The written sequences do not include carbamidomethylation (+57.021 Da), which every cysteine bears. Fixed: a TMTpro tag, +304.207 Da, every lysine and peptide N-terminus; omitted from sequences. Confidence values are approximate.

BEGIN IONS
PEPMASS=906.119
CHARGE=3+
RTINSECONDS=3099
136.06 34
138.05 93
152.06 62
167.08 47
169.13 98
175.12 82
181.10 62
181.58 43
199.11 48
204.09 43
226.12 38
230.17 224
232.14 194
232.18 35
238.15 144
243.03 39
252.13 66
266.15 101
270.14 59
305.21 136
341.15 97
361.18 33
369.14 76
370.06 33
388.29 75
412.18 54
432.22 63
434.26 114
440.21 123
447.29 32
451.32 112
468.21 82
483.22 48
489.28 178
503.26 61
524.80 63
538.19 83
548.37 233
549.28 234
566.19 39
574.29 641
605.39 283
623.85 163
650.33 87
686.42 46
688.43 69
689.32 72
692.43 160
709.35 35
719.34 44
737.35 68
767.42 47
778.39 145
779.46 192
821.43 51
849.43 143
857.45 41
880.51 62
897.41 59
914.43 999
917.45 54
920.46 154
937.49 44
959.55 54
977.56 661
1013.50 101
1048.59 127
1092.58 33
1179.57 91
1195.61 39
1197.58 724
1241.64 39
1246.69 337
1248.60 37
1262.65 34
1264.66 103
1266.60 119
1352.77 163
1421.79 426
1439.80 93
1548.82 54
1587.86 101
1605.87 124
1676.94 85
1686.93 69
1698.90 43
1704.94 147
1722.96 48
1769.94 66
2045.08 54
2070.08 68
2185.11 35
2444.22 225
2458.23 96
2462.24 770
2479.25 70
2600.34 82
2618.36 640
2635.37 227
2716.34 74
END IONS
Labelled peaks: [(175.12, "y1+"), (232.14, "y2+"), (361.18, "y3+"), (181.10, "y3++"), (432.22, "y4+"), (503.26, "y5+"), (252.13, "y5++"), (574.29, "y6+"), (689.32, "y7+"), (914.43, "y9+"), (1013.50, "y10+"), (1197.58, "y12+"), (434.26, "b1+"), (549.28, "b2+"), (650.33, "b3+"), (778.39, "b4+"), (849.43, "b5+"), (920.46, "b6+"), (1352.77, "b7+"), (897.41, "y9-NH3+"), (1179.57, "y12-H2O+"), (1266.60, "y13-H3PO4+"), (1698.90, "y14-H3PO4+"), (1769.94, "y15-H3PO4+"), (2070.08, "y18-H3PO4+"), (2185.11, "y19-H3PO4+"), (1421.79, "b8-H3PO4+"), (1605.87, "b10-H3PO4+"), (1704.94, "b11-H3PO4+"), (2045.08, "b14-H3PO4+"), (821.43, "a5+"), (2716.34, "p+"), (226.12, "internal PQ"), (341.15, "internal PQD"), (412.18, "internal PQDA"), (440.21, "internal VPQD"), (483.22, "internal PQDAA"), (305.21, "whole tag")]
Shortlist: {"EDTQAAKS[Phospho]PSVPQDAAAEGR": "very likely"}
Calculated monoisotopic mass: 2715.3362 Da | Bond coverage: 17 of 19 | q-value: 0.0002

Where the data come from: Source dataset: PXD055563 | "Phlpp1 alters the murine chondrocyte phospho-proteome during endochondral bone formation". The material is from Mus musculus. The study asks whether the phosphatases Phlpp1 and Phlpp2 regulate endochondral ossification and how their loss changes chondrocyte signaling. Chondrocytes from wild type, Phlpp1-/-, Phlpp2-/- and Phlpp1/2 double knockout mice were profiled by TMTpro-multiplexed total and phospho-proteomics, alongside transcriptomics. Sample conditions: material: chondrocytes; extract: phosphopeptide enriched (Fe-NTA); fraction: 09. The proteins underwent trypsin digestion. The data come from Orbitrap Fusion Lumos.